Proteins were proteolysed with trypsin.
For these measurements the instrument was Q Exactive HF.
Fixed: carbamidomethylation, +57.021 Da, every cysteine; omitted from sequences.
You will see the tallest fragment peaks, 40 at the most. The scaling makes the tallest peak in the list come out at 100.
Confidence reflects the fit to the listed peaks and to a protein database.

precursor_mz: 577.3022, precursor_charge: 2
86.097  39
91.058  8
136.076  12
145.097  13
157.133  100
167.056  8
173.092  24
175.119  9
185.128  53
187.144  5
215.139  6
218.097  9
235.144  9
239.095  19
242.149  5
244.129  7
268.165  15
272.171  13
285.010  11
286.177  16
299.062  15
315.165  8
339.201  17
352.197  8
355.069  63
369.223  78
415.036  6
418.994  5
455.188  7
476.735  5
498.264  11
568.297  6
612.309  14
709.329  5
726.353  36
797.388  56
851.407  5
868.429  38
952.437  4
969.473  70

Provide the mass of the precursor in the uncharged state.
Computed: 1152.590 Da. Method: (m/z − 1.00728) × 2.

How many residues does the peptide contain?
It contains 11 residues.

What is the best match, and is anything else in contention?
* AITAANNEPPR (99%)

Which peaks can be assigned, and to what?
{"a2": 157.13, "y3": 369.22, "y9": 969.47, "y7": 797.39, "b2": 185.13, "L/I immonium": 86.10, "y8": 868.43, "y6": 726.35, "int(TA)": 173.09, "b4-H2O": 339.20, "b3": 286.18, "b3-H2O": 268.17, "y5": 612.31, "int(TA-CO)": 145.10, "y2": 272.17, "y4": 498.26, "y1": 175.12, "y3-NH3": 352.20, "int(NNEP)": 455.19, "int(TAA)": 244.13, "int(IT)": 215.14, "prec-H2O++": 568.30, "y8-NH3": 851.41, "y6-NH3": 709.33, "int(IT-CO)": 187.14}

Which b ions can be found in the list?
b2 and b3.